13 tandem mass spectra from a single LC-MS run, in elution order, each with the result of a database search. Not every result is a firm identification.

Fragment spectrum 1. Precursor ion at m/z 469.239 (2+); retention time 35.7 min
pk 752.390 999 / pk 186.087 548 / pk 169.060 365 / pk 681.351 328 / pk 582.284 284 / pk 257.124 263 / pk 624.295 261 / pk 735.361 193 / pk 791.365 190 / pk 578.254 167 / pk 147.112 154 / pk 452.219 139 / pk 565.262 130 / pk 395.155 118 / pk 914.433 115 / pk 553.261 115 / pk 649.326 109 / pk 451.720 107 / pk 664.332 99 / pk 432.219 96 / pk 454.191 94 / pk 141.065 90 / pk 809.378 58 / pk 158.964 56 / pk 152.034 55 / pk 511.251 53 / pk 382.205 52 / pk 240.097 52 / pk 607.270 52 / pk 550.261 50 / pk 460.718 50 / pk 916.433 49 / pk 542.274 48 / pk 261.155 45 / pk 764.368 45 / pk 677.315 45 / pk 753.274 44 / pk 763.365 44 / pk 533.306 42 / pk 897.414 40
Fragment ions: 147.11 is y1 +K | 261.16 is y2 +N | 511.25 is y4 +E(na)V | 582.28 is y5 +A | 681.35 is y6 +V | 752.39 is y7 +A | 186.09 is b2 +GQ | 257.12 is b3 +A | 578.25 is b6 +VAE(na) | 677.32 is b7 +V | 791.37 is b8 +N | 565.26 is y5-NH3 | 664.33 is y6-NH3 | 735.36 is y7-NH3 | 432.22 is y8-NH3++ | 169.06 is b2-NH3 | 240.10 is b3-NH3 | 550.26 is a6 | 649.33 is a7 | 763.37 is a8
Peptide: GQAVAEVNK and a sodium ion in place of a proton (+21.982 Da), position not fixed by the fragments (0.90)
Taxon: Bdellovibrio bacteriovorus | Observed mass: 936.463 Da

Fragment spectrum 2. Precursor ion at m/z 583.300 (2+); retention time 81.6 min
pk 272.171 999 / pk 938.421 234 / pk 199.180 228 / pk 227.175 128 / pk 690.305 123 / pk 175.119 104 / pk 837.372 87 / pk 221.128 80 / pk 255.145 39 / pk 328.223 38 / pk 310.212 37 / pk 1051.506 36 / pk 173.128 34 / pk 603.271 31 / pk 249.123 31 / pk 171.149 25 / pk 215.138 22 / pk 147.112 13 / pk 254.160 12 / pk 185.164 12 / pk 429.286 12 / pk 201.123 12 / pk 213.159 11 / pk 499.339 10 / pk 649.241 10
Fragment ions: 175.12 is y1 +R | 272.17 is y2 +P | 603.27 is y5 +SED | 690.31 is y6 +S | 837.37 is y7 +F | 938.42 is y8 +T | 1051.51 is y9 +L | 227.18 is b2 +IL | 328.22 is b3 +T | 254.16 is y2-H2O | 255.15 is y2-NH3 | 310.21 is b3-H2O | 199.18 is a2 | 215.14 is internal-LT | 221.13 is internal-TF-CO | 249.12 is internal-TF
Peptide: ILTFSSEDPR with an M+1 precursor (0.95)
Taxon: Bdellovibrio bacteriovorus | Observed mass: 1164.585 Da (M+1 peak) | Order taken from the database: S6-D8

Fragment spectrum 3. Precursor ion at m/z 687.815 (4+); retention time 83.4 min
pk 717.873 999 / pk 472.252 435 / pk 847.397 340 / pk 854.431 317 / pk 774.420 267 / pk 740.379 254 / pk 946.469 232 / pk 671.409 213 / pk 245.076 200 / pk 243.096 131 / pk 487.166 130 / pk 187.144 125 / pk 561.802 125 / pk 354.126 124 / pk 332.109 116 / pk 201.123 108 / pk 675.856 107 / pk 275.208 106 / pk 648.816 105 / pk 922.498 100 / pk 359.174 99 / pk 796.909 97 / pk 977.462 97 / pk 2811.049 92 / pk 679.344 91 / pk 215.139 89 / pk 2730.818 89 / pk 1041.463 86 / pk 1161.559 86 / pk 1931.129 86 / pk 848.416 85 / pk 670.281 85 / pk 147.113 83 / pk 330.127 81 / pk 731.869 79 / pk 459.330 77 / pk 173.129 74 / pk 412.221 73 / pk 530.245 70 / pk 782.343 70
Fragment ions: 147.11 is y1 +K | 275.21 is y2 +K | 459.33 is y4 +AI | 671.41 is y6 +PD | 561.80 is y10++ | 675.86 is y12++ +EV | 740.38 is y13++ +E | 796.91 is y14++ +I | 854.43 is y15++ +D | 731.87 is y13-NH3++
Peptide: AAMM(ox)ASSEGGMDIEEVAEHNPDAIKK with an M+1 precursor (0.35) / AAM(ox)MASSEGGMDIEEVAEHNPDAIKK with an M+1 precursor (0.30) / AAMMASSEGGM(ox)DIEEVAEHNPDAIKK with an M+1 precursor (0.20)
Same sequence; the site is what is uncertain.
Taxon: Bdellovibrio bacteriovorus | Observed mass: 2747.231 Da (M+1 peak)

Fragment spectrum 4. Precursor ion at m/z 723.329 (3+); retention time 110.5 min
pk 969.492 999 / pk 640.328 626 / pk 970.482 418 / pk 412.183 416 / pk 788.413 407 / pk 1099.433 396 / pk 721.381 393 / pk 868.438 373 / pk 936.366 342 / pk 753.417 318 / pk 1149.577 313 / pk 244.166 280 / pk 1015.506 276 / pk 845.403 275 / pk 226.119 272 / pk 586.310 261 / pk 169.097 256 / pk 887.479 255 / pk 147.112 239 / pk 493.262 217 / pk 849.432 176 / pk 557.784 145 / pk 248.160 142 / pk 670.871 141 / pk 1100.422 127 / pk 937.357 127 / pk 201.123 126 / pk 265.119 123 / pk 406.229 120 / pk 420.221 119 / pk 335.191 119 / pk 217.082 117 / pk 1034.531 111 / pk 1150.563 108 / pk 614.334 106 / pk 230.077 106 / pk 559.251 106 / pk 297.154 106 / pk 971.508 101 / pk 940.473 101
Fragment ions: 147.11 is y1 +K | 248.16 is y2 +T | 335.19 is y3 +S | 406.23 is y4 +A | 493.26 is y5 +S | 640.33 is y6 +F | 753.42 is y7 +I | 868.44 is y8 +D | 969.49 is y9 +T | 936.37 is b8 | 1099.43 is b9 +Y
Peptide: GM(ox)ETKEEDYVTDIFSASTK with an M+1 precursor (0.80) / GM(ox)ETKEEDYVTDLFSASTK with an M+1 precursor (0.15)
The I/L forms fit the peaks equally well.
Observed mass: 2166.965 Da (M+1 peak)

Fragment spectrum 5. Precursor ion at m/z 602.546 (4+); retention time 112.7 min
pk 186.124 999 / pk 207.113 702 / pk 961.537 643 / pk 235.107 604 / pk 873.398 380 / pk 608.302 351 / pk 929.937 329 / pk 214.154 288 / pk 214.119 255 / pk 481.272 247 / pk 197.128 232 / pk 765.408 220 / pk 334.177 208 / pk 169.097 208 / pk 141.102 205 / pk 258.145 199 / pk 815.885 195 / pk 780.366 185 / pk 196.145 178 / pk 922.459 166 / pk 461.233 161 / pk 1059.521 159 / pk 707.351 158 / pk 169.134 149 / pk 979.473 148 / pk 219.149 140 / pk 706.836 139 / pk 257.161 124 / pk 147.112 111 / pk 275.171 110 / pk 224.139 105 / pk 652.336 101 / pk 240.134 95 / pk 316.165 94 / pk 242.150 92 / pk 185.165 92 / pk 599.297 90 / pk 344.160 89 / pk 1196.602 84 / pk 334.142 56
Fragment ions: 147.11 is y1 +K | 275.17 is y2 +Q | 461.23 is y4 +GE | 608.30 is y5 +F | 922.46 is y8 +NTV | 1059.52 is y9 +H | 706.84 is y12++ +SEH | 780.37 is y13++ +F | 815.89 is y14++ +A | 873.40 is y15++ +D | 929.94 is y16++ +L | 979.47 is y17++ +V | 214.12 is b2 +NV | 257.16 is y2-H2O | 258.15 is y2-NH3 | 186.12 is a2 | 207.11 is internal-SF-CO | 235.11 is internal-SF | 316.17 is internal-VSF-H2O | 334.14 is internal-DAF | 334.18 is internal-VSF
Peptide: NVSFVLDAFSEHHNTVFGEQK with an M+2 precursor (0.99)
Observed mass: 2406.155 Da (M+2 peak) | Order taken from the database: N1-V2, S3-F4, S10-H12, N14-V16, G18-E19

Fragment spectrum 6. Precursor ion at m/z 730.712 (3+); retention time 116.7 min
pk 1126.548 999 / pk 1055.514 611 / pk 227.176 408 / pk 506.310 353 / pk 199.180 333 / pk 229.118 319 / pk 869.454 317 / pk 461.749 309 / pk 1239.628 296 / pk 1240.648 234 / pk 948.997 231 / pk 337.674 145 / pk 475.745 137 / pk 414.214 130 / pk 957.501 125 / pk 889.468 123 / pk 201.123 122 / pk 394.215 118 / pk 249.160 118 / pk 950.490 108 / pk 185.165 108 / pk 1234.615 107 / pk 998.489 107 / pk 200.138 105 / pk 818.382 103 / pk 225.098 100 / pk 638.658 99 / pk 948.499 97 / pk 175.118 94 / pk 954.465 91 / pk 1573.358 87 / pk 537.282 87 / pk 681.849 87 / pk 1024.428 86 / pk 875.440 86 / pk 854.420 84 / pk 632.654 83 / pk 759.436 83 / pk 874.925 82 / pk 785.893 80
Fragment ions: 175.12 is y1 +R | 506.31 is y4 +AIF | 869.45 is y7 +TFD | 998.49 is y8 +E | 1055.51 is y9 +G | 1126.55 is y10 +A | 1239.63 is y11 +L | 414.21 is b3 +YIH | 950.49 is b9 | 475.75 is b9++ | 249.16 is a2 | 225.10 is internal-HS
Peptide: YIHSVGVGHLAGETFDAIFR with an M+1 precursor (0.90)
Observed mass: 2189.114 Da (M+1 peak) | Order taken from the database: Y1-H3, S4-H9, T14-D16, A17-F19

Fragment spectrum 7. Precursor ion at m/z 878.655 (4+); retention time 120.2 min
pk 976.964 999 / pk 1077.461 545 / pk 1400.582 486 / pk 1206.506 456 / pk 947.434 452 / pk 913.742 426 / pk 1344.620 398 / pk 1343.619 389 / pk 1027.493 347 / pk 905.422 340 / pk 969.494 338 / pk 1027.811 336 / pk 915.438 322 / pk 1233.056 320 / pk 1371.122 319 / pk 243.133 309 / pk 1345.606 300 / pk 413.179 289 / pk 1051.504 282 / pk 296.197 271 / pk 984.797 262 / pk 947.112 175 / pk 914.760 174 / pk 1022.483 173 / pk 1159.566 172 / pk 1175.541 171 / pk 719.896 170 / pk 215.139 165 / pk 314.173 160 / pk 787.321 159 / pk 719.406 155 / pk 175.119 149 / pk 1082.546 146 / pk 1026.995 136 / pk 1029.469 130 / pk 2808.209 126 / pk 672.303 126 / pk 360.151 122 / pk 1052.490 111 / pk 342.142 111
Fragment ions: 175.12 is y1 +R | 905.42 is y7 | 1077.46 is y9 +GD | 1206.51 is y10 +E | 1400.58 is y12 +GH | 976.96 is y18++ | 913.74 is y24+++ | 1027.49 is y27+++ +ELV | 360.15 is b4 | 342.14 is b4-H2O | 413.18 is b5-H2O | 314.17 is internal-AEL
Peptide: GSNTAELVFQDC(cam)HVPASALIGHEGDSMLHMMR with an M+1 precursor (0.85)
Taxon: Bdellovibrio bacteriovorus | Observed mass: 3510.591 Da (M+1 peak) | Order taken from the database: G1-T4, E6-V8, F9-V14, P15-I20, G21-H22, G24-D25, S26-M31

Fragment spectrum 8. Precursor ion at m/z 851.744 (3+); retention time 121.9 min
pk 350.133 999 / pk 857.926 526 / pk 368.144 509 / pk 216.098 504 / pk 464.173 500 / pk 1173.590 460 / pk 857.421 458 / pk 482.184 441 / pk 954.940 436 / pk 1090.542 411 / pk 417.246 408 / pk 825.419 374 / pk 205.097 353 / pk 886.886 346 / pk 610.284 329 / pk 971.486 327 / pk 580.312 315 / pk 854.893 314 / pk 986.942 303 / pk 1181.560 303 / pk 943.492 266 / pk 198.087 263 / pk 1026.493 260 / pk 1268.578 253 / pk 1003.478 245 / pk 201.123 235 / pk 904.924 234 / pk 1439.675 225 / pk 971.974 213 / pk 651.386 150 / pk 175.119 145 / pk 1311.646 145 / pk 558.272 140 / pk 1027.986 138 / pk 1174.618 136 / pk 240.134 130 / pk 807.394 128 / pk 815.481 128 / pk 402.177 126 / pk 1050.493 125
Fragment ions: 175.12 is y1 +R | 651.39 is y5 | 943.49 is y7 +YE | 1090.54 is y8 +F | 857.42 is y13++ | 205.10 is b2 +FG | 886.89 is b15++ | 1173.59 is y9-CH4SO | 610.28 is y9-H2O++ | 825.42 is y13-CH4SO++ | 402.18 is b4-H2O | 857.93 is y13++ M+1
Peptide: FGSQQGSFPIEHM(ox)FYETYVLR with an M+1 precursor (0.80)
Observed mass: 2552.210 Da (M+1 peak)

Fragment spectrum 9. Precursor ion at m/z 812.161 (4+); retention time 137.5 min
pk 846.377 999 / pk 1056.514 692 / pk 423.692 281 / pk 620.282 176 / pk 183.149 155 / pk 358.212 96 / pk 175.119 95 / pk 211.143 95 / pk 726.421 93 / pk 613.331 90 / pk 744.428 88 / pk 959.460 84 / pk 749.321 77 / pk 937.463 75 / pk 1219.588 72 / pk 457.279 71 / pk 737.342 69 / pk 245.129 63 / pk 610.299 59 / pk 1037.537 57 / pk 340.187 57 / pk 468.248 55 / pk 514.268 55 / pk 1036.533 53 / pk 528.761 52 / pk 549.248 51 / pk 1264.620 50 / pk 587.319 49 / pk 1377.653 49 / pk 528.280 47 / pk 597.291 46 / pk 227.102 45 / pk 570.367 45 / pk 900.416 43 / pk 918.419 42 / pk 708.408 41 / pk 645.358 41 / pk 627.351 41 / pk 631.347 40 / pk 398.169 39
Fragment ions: 175.12 is y1 +R | 549.25 is y4 +QMD | 620.28 is y5 +A | 749.32 is y6 +E | 846.38 is y7 +P | 423.69 is y7++ | 959.46 is y8 +L | 1056.51 is y9 +P | 528.76 is y9++ | 1219.59 is y10 +Y | 610.30 is y10++ | 1377.65 is y12 +GT | 645.36 is b6 | 744.43 is b7 +V | 514.27 is b5-H2O | 627.35 is b6-H2O | 726.42 is b7-H2O | 183.15 is internal-PL-CO | 211.14 is internal-PL | 227.10 is internal-PE | 245.13 is internal-PF | 340.19 is internal-PLE | 358.21 is internal-PFL | 457.28 is internal-PFLV | 468.25 is internal-PLEQ | 570.37 is internal-PFLVL | 597.29 is internal-PLEQE
Peptide: LSSPFLVLATQNPLEQEGTYPLPEAQMDR with an M+1 precursor (0.85)
Taxon: Bdellovibrio bacteriovorus | Observed mass: 3244.615 Da (M+1 peak) | Order taken from the database: L1-L6, L8-E17, G18-T19, Q26-D28

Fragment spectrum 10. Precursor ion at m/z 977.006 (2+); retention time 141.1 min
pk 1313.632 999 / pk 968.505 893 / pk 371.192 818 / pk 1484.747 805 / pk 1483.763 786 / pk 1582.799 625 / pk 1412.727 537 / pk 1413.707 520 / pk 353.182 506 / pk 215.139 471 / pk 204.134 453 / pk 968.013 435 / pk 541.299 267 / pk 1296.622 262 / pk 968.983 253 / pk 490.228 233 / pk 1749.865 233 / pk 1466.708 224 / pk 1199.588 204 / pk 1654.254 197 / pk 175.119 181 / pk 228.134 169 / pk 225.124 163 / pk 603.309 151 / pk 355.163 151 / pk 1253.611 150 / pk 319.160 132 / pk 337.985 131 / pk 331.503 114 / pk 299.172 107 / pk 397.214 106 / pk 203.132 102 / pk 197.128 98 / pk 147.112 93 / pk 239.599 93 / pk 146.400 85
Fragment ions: none
Peptide: no confident match
Observed mass: 1951.997 Da

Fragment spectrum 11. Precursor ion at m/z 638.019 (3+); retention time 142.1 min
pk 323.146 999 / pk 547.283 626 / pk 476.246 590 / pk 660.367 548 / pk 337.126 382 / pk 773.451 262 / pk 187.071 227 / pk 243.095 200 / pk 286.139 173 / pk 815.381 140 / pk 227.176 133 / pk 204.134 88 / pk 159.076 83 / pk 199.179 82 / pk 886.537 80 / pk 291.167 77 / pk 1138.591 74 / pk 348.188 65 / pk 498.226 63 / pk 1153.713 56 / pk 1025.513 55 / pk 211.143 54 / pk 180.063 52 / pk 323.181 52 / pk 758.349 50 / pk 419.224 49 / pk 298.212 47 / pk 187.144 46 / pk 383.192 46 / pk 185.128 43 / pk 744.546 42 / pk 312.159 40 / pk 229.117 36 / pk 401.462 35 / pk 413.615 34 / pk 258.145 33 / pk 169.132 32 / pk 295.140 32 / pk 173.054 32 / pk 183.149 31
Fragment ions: 204.13 is y2 +GK | 291.17 is y3 +S | 348.19 is y4 +G | 419.22 is y5 +A | 476.25 is y6 +G | 547.28 is y7 +A | 660.37 is y8 +L | 773.45 is y9 +I | 886.54 is y10 +L | 187.07 is b2 +DA | 286.14 is b3 +V | 758.35 is b7 | 815.38 is b8 +G | 1025.51 is b10 +PL | 1138.59 is b11 +L | 498.23 is b5-H2O | 159.08 is a2 | 258.15 is a3 | 183.15 is internal-PL-CO | 185.13 is internal-LA | 199.18 is internal-LL-CO | 211.14 is internal-PL | 227.18 is internal-LL | 229.12 is internal-VE | 298.21 is internal-ILA
Peptide: DAVETLEGPLLILAGAGSGK with an M+1 precursor (0.99)
Observed mass: 1911.035 Da (M+1 peak) | Order taken from the database: D1-A2, E4-E7, P9-L10, G19-K20

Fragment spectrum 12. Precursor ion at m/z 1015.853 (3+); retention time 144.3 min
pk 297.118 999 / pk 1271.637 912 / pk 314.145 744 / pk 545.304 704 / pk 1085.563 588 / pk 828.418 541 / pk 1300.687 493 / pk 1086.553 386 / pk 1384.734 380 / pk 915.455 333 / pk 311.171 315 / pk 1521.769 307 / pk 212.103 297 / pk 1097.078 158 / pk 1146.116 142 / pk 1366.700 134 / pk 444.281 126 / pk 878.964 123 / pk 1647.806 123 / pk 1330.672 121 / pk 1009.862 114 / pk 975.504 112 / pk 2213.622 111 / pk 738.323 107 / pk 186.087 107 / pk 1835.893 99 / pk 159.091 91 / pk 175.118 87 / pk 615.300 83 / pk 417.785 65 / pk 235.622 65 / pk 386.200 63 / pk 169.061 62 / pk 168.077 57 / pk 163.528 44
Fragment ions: 175.12 is y1 +R | 545.30 is y5 | 828.42 is y8 +PAD | 915.46 is y9 +S | 1085.56 is y11 +GL | 1271.64 is y12 +W | 1384.73 is y13 +I | 1521.77 is y14 +H | 1835.89 is y16 +WQ | 1300.69 is y23++ | 186.09 is b2 +QG | 314.15 is b3 +Q | 1366.70 is y13-H2O | 168.08 is b2-H2O | 169.06 is b2-NH3 | 297.12 is b3-NH3 | 738.32 is b7-NH3 | 212.10 is internal-PN | 311.17 is internal-PNV | 159.09 is imm. W
Peptide: QGQMPNVVIELWQHIWGLSPADLGAER with an M+1 precursor (0.90)
Taxon: Bdellovibrio bacteriovorus | Observed mass: 3044.537 Da (M+1 peak) | Order taken from the database: Q1-G2, P5-L11, W12-Q13, G17-L18, P20-D22, L23-E26

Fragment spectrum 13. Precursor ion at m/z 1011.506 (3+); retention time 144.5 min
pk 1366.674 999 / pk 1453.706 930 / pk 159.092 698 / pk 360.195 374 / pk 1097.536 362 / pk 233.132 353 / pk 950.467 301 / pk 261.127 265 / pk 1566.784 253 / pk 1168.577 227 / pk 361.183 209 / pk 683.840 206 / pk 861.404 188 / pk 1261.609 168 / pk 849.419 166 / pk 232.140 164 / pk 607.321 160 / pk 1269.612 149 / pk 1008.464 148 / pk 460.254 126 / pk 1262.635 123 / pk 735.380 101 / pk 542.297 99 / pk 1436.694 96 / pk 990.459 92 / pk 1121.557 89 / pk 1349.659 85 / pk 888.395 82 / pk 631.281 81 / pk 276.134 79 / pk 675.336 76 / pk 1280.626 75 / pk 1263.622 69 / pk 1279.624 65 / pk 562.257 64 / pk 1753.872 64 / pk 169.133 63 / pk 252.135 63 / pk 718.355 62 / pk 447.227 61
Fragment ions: 232.14 is y2 +GR | 361.18 is y3 +E | 460.25 is y4 +V | 607.32 is y5 +F | 735.38 is y6 +Q | 849.42 is y7 +N | 950.47 is y8 +T | 1097.54 is y9 +F | 1168.58 is y10 +A | 1269.61 is y11 +T | 1366.67 is y12 +P | 683.84 is y12++ | 1453.71 is y13 +S | 1566.78 is y14 +I | 261.13 is b2 +M(ox)I | 360.20 is b3 +V | 447.23 is b4 +S | 675.34 is b6 +ID | 861.40 is b8 +AD | 1008.46 is b9 +F | 1121.56 is b10 +L | 1279.62 is b12 +GT | 718.36 is y6-NH3 | 1349.66 is y12-NH3 | 1436.69 is y13-NH3 | 542.30 is b5-H2O | 990.46 is b9-H2O | 1261.61 is b12-H2O | 233.13 is a2 | 276.13 is internal-QF | 159.09 is imm. W | 1280.63 is b12 M+1
Peptide: M(ox)IVSIDADFLGTWISPTAFTNQFVEGR with an M+1 precursor (0.99)
Taxon: Bdellovibrio bacteriovorus | Observed mass: 3031.496 Da (M+1 peak) | Order taken from the database: M1-I2, I5-D6, A7-D8, G11-T12, G26-R27

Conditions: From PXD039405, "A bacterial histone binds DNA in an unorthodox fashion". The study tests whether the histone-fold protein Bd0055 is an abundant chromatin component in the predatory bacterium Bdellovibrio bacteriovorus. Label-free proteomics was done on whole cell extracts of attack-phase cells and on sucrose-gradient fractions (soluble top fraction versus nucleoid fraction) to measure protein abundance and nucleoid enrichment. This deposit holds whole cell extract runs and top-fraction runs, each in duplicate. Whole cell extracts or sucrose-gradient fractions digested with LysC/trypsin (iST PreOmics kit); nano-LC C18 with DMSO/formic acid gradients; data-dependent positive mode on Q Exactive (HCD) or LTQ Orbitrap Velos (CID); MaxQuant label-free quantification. Recorded for this sample: organism: Bdellovibrio bacteriovorus; material: cells; extract: whole cell extract; method: Q Exactive, HCD, 120 min gradient. Peptides were produced with trypsin as the protease. Fragmentation technique: HCD.